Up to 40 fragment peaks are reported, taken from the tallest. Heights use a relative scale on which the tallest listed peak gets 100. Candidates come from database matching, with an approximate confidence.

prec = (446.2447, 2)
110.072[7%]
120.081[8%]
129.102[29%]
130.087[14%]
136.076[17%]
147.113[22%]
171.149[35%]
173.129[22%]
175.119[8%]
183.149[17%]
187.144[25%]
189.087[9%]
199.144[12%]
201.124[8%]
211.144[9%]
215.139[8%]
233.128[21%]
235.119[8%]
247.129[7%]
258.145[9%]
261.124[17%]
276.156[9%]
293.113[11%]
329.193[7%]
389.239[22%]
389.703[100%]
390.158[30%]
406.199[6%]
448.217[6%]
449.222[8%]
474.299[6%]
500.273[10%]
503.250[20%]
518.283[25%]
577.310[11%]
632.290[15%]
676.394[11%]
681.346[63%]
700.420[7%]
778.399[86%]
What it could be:
1. IPYELEK (0.99)
PTMs: none; Chemical formula: C42H66N8O13; Monoisotopic mass: 890.4749 Da; Intensity explained: 68%; Bonds covered: 6 of 6; Protein: Serine hydroxymethyltransferase, mitochondrial (SHM1, P37292); Residues: 291-297; Measured neutral mass: 890.475 Da; Order not shown by the fragments: none
What each peak is: {"y1": 147.113, "y2": 276.156, "y3": 389.239, "y4": 518.283, "y5": 681.346, "y6": 778.399, "y6++": 389.703, "b2": 211.144, "b4": 503.250, "y1-H2O": 129.102, "y1-NH3": 130.087, "y2-H2O": 258.145, "y4-H2O": 500.273, "a2": 183.149, "internal-PY-CO": 233.128, "internal-PY": 261.124, "internal-YE": 293.113, "internal-YEL": 406.199, "internal-PYELE": 632.290, "Imm-Y": 136.076}

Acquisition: The material is from Saccharomyces cerevisiae. Sample details: material: affinity-purified protein complexes from cell lysate; medium: YPD rich medium; time: grown to OD600 1.0; extract: anti-FLAG or IgG bead affinity purification, on-bead trypsin digest. Proteins were proteolysed with trypsin. Fragmentation was carried out by HCD, with Q Exactive HF as the instrument.